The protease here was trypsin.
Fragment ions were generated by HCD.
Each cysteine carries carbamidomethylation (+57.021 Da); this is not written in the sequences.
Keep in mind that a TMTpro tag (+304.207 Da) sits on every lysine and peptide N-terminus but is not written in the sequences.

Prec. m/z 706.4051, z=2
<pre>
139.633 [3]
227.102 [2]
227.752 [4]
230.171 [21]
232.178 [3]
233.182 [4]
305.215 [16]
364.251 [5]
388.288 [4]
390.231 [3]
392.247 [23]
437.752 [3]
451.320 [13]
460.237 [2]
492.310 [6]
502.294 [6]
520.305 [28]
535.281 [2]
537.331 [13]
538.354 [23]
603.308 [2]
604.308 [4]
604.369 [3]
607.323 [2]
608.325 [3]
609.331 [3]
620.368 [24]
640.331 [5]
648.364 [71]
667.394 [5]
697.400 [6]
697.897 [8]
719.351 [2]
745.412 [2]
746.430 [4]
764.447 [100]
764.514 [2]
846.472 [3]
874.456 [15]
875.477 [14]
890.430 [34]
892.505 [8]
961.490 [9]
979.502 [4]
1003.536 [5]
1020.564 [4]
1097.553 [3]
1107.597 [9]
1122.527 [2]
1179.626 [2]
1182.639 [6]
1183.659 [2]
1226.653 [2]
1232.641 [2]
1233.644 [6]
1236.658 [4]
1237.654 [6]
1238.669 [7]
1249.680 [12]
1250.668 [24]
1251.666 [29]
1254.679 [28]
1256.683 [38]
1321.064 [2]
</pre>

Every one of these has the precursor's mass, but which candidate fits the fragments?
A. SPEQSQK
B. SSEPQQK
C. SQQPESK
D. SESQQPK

C fits best. The number of matched b and y ions is 4 for A, 5 for B, 12 for C and 5 for D.

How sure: high, 99%
Peaks accounted for:
- y4, 764.447
- b3, 648.364
- b2, 520.305
- a3, 620.368
- b1, 392.247
- y2, 538.354
- cleaved tag, 305.215
- b5, 874.456
- y5-NH3, 875.477
- y1, 451.320
- b6, 961.490
- precursor-NH3++, 697.897
- y5, 892.505
- b2-H2O, 502.294
- precursor-H2O++, 697.400
- a2, 492.310
- a1, 364.251
- y3, 667.394
- y6-NH3, 1003.536
- y6, 1020.564
- y4-H2O, 746.430
- y5-H2O++, 437.752
- internal PE, 227.102
- b4, 745.412